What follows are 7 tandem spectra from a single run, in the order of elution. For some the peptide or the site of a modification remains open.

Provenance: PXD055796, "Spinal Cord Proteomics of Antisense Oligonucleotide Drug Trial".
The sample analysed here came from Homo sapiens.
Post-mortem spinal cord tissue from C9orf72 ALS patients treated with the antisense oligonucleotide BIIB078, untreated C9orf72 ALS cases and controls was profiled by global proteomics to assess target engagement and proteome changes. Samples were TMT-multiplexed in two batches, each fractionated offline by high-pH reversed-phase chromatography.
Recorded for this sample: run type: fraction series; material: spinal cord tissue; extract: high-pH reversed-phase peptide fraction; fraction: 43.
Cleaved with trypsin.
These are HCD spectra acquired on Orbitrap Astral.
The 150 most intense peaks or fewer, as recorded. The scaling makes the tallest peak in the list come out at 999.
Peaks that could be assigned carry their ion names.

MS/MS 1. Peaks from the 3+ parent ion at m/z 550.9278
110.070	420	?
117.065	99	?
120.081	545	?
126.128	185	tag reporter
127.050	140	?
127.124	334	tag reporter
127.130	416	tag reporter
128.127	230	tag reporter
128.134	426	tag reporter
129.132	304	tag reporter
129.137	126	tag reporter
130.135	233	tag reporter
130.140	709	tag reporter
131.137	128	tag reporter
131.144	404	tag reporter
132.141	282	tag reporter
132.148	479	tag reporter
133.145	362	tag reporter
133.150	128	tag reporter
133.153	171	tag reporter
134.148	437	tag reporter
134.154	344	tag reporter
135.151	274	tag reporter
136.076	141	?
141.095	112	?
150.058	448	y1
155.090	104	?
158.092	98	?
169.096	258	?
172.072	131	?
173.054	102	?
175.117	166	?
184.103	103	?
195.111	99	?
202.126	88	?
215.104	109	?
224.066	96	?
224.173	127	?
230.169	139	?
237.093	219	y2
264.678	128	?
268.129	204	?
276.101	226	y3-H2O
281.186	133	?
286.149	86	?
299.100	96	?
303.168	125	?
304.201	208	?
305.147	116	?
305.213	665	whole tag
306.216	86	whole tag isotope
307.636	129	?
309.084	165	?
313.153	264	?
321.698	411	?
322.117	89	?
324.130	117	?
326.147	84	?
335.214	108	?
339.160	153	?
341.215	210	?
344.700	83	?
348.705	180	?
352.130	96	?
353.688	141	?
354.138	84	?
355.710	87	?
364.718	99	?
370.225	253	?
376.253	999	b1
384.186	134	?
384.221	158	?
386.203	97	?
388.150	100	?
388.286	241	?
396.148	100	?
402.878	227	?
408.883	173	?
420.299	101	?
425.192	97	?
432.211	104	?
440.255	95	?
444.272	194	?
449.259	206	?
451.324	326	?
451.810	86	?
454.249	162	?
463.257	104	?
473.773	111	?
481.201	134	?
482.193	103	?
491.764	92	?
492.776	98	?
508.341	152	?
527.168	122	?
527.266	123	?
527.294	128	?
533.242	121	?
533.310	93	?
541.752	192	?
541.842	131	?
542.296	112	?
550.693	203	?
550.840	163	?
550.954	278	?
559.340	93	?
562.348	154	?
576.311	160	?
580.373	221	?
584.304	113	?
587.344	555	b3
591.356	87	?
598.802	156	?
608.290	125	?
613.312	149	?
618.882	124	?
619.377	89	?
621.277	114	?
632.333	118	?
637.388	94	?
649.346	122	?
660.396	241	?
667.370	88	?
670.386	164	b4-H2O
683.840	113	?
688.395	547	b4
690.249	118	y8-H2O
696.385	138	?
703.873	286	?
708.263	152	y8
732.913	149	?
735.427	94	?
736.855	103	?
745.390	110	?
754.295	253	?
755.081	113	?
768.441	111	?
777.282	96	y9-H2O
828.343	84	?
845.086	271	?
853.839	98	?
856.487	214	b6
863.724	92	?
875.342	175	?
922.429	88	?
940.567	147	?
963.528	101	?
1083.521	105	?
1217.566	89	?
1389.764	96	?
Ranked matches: {"[TMTpro]-APNTPASGANGDGSM": "99%"}
Modified residues: a TMTpro tag on the N-terminus
Molecular formula: C60[13C]7H108N18[15N]2O26S
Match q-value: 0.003

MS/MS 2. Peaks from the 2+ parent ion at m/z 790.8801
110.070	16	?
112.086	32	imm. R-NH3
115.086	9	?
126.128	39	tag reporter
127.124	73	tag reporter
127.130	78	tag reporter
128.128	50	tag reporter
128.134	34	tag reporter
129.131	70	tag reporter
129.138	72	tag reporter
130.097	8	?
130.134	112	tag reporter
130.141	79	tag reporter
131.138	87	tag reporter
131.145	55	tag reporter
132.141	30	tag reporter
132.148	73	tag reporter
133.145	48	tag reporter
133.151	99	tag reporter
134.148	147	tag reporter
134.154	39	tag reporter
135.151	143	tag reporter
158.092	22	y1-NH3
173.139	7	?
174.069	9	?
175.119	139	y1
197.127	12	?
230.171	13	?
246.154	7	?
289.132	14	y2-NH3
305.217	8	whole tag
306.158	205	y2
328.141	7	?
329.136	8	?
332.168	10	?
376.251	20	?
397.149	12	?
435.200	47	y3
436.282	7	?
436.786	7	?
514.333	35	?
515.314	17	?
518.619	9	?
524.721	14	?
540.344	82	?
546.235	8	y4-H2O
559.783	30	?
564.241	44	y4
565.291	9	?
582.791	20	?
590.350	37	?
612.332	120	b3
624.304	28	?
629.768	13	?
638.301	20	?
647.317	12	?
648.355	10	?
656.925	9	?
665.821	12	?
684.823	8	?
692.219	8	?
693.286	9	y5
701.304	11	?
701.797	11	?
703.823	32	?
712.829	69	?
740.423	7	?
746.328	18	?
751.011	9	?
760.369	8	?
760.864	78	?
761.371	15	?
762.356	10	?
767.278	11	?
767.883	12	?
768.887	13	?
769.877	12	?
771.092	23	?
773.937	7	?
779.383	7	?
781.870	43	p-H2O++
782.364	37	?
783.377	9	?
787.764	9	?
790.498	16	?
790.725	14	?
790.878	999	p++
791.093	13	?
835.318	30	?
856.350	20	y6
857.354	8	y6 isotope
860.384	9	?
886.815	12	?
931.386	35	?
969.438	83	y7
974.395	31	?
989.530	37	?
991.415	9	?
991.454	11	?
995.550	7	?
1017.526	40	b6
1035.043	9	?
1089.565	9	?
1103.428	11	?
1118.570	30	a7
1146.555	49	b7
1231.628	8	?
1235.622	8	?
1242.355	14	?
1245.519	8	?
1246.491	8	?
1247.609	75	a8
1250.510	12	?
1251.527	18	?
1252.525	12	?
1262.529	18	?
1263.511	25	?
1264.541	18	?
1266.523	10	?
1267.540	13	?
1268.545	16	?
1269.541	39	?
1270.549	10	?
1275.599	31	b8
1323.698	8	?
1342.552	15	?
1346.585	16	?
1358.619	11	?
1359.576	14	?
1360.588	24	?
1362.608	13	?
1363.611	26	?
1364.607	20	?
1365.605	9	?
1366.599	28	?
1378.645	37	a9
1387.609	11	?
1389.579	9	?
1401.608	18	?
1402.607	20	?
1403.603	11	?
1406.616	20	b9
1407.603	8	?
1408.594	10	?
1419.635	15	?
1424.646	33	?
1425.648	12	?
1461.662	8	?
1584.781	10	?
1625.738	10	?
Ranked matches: {"[TMTpro]-LGDLYEEEMR, carrying a sodium ion in place of a proton (+21.982 Da) at an undetermined site": "90%"}

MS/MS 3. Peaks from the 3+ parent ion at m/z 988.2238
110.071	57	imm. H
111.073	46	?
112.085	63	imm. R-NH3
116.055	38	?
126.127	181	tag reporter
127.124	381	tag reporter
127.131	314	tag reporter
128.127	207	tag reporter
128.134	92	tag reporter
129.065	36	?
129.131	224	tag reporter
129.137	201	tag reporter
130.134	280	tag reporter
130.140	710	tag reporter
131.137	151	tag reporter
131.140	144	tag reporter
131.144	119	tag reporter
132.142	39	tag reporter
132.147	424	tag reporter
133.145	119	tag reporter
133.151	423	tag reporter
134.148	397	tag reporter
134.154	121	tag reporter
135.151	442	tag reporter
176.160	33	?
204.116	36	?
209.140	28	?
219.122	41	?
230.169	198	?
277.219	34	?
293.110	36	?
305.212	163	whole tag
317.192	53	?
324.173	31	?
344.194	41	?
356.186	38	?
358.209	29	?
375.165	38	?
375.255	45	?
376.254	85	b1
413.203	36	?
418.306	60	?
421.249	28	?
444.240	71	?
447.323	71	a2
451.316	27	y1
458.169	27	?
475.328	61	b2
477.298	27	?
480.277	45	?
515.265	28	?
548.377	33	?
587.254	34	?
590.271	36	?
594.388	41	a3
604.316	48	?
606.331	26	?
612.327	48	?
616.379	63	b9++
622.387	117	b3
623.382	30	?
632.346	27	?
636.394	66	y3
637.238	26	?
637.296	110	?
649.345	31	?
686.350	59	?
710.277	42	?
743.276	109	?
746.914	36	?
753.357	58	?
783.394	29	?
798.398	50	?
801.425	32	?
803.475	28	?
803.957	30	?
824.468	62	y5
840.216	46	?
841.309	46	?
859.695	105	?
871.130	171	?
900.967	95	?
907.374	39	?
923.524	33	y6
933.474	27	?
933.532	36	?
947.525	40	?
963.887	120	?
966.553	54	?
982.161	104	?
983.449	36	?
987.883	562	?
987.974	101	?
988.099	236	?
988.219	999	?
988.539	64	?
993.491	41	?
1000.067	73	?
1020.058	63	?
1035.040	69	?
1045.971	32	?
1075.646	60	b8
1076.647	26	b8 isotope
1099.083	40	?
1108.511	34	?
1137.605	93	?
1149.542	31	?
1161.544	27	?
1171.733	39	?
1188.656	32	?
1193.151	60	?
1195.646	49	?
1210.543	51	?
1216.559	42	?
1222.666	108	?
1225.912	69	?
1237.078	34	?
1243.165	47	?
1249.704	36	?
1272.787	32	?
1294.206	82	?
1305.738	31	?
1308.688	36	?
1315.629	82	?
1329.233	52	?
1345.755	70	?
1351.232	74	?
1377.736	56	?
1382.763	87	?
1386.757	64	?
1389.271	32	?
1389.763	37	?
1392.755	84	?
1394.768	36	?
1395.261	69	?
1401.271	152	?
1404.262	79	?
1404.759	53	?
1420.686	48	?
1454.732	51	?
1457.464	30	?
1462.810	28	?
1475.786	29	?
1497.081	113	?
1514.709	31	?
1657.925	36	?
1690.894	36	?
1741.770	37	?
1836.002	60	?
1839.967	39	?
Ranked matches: {"[TMTpro]-AVFPSIVGRPRHQ[Deamidated]GVMVGMGQK[TMTpro] via the M+2 peak": "40%"}

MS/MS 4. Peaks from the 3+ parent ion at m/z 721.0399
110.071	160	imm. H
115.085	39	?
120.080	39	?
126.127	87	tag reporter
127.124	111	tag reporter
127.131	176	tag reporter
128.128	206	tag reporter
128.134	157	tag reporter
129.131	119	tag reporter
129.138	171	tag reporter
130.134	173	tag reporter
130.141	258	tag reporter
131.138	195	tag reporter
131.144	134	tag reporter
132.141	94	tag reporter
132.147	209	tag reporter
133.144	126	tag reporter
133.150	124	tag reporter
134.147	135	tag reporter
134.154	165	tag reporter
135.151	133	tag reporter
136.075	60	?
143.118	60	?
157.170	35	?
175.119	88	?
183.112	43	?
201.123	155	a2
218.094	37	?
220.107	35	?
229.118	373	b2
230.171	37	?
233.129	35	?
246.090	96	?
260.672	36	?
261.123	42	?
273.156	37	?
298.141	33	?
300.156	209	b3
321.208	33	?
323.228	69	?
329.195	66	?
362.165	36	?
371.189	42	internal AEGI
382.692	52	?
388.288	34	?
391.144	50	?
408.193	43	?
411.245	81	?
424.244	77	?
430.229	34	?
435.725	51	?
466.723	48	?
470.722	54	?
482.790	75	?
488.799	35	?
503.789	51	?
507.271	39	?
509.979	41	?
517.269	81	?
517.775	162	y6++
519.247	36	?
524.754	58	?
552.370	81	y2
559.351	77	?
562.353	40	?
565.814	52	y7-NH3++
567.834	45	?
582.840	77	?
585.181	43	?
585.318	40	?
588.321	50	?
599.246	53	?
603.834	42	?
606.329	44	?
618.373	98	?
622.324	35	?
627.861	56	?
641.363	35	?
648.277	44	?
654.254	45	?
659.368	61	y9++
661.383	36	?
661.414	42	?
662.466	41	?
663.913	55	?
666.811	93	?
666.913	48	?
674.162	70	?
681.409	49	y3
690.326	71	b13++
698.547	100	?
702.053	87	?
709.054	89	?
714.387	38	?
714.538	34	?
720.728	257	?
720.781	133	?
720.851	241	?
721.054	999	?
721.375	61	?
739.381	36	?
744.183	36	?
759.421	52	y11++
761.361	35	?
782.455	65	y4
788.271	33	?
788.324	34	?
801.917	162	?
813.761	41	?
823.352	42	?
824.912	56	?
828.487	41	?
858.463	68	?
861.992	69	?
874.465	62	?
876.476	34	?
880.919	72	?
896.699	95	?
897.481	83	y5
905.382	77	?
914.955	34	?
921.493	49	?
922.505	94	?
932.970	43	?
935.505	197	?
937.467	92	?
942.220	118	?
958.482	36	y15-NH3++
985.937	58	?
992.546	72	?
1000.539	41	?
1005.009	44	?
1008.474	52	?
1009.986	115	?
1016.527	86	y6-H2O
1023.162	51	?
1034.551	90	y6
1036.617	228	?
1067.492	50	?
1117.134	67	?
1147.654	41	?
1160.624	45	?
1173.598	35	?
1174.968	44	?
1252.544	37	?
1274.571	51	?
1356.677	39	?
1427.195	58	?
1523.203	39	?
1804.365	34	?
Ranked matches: {"VEAVNMAEGIIHDTETK[TMTpro]": "99%"}
Modified residues: a TMTpro tag on K17
Molecular formula: C86[13C]7H154N22[15N]2O32S
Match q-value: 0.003

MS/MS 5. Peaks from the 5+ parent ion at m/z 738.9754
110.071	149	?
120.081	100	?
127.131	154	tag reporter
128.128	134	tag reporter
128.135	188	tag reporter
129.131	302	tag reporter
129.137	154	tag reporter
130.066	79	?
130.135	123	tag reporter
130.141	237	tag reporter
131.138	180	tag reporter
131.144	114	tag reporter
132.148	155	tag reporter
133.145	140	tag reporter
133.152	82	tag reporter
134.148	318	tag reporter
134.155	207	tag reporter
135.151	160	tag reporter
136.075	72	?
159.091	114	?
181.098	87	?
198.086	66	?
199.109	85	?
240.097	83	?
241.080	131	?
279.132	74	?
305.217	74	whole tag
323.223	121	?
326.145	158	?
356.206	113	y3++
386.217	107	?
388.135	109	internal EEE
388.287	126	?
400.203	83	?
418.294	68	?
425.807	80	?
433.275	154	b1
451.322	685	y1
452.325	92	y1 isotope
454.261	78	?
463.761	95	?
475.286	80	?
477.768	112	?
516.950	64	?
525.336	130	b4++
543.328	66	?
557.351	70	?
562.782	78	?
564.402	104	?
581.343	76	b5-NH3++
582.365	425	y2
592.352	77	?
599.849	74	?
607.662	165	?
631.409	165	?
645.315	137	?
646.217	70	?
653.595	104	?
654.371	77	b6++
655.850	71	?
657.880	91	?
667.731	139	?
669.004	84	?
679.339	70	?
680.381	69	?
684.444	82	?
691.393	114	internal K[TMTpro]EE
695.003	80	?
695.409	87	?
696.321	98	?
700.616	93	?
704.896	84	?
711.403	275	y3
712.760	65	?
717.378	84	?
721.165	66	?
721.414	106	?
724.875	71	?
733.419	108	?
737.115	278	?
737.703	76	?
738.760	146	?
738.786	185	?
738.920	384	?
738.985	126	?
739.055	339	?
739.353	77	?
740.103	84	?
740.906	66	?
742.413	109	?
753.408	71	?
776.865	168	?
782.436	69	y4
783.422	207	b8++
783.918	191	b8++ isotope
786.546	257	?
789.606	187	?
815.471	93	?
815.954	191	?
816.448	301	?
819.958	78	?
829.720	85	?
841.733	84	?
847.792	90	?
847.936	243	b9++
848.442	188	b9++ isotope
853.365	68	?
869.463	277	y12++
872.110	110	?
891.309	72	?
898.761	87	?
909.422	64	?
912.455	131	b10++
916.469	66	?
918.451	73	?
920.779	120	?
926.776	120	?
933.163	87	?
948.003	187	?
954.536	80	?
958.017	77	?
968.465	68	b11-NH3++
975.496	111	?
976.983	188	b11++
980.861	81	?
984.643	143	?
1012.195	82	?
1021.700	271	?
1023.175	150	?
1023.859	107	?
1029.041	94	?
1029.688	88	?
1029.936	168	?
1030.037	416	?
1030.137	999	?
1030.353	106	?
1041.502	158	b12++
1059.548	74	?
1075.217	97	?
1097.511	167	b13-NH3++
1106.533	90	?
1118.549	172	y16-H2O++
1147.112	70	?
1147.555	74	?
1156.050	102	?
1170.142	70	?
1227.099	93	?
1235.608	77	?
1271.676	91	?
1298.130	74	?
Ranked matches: {"[TMTpro]-QPSK[TMTpro]EEEEEEEEEQLNQTLAEMK[TMTpro] via the M+1 peak": "98%"}
Modified residues: a TMTpro tag on the N-terminus, a TMTpro tag on K4 and a TMTpro tag on K23
Molecular formula: C137[13C]21H256N32[15N]6O59S
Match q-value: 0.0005

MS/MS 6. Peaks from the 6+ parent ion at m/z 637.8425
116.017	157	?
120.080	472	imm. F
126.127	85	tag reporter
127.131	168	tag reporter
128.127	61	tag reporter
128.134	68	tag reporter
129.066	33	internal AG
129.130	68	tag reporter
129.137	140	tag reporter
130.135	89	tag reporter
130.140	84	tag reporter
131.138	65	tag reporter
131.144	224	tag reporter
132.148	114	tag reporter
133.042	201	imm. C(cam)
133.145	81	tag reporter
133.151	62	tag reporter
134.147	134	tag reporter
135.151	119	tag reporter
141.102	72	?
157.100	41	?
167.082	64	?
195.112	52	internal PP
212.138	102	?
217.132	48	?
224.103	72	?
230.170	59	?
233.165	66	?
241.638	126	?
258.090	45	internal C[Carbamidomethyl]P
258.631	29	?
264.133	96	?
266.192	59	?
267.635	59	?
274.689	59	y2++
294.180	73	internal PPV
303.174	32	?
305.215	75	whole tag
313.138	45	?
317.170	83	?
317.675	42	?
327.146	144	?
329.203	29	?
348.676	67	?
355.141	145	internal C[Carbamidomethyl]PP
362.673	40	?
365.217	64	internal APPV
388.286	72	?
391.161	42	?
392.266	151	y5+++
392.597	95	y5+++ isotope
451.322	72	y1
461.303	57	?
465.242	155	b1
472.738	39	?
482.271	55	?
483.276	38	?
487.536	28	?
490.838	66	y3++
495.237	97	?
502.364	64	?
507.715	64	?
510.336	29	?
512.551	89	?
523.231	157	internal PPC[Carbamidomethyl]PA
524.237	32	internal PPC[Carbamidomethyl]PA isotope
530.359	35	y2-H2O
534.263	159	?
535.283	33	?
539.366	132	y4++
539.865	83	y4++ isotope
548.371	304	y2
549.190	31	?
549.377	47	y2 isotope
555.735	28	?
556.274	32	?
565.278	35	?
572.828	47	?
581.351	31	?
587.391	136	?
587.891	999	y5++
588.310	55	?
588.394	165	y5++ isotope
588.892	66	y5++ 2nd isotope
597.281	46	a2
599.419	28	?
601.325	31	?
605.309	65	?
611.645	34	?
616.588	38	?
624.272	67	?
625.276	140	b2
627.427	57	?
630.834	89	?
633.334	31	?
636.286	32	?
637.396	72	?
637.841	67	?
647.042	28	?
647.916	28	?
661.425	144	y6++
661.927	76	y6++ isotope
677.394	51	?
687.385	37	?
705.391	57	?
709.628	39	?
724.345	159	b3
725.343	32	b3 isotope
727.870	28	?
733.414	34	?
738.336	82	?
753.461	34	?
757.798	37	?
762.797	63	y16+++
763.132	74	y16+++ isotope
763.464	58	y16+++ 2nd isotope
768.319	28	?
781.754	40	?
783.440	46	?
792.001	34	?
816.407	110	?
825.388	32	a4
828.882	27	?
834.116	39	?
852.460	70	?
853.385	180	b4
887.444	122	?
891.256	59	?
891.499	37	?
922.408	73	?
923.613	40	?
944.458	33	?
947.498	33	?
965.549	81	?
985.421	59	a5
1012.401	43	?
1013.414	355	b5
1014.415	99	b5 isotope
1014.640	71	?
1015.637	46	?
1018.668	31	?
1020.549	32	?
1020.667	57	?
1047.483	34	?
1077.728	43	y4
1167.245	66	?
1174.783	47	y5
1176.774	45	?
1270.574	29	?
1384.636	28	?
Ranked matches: {"[TMTpro]-C[Carbamidomethyl]C[Carbamidomethyl]VEC[Carbamidomethyl]PPC[Carbamidomethyl]PAPPVAGPSVFLFPPK[TMTpro]PK[TMTpro] via the M+1 peak": "90%"}
Modified residues: a TMTpro tag on the N-terminus, carbamidomethylation on C1, carbamidomethylation on C2, carbamidomethylation on C5, carbamidomethylation on C8, a TMTpro tag on K24 and a TMTpro tag on K26
Molecular formula: C156[13C]21H277N35[15N]6O43S4
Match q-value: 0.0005

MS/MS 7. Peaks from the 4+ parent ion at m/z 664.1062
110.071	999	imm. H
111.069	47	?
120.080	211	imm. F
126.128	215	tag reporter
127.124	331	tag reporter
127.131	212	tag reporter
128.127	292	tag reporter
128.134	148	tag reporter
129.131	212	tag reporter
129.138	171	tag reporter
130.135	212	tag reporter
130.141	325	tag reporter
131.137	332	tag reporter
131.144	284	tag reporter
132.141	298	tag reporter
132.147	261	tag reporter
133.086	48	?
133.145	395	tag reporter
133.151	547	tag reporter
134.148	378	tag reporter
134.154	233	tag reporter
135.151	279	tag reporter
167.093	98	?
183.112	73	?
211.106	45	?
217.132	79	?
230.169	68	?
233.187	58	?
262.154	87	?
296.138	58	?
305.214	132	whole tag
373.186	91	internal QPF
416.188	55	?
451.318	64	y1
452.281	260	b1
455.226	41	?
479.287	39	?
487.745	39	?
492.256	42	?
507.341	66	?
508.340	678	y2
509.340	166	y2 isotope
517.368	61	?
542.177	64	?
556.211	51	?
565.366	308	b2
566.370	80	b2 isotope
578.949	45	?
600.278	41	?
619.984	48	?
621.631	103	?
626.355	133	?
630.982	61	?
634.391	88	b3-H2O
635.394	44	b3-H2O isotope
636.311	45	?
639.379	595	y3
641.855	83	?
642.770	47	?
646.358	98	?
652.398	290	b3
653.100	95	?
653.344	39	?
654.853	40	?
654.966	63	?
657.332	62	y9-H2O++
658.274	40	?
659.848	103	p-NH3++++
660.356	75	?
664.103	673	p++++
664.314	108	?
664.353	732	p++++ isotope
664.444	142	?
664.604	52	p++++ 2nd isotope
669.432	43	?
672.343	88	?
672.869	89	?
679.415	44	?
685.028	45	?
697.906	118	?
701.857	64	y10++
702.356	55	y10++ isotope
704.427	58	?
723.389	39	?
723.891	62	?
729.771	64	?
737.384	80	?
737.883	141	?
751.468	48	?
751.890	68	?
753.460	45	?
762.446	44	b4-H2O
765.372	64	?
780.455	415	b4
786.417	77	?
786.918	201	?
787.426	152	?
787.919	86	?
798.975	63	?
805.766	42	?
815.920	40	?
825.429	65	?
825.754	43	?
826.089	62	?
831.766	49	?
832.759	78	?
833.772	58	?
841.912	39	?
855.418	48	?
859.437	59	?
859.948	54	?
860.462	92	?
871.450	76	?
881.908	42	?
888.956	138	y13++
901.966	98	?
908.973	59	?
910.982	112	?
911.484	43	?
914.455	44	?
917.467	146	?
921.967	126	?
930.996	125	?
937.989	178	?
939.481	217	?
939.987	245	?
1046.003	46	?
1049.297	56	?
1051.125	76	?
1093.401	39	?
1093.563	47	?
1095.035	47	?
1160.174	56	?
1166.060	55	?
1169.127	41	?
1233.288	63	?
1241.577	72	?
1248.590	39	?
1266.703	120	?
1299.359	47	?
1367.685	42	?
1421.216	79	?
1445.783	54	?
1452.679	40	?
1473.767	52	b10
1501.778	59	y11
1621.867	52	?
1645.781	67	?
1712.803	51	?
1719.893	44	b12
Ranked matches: {"[TMTpro]-FLSQPFQVAEVFTGHMGK[TMTpro] + a sodium ion in place of a proton (+21.982 Da) (site open)": "90%"}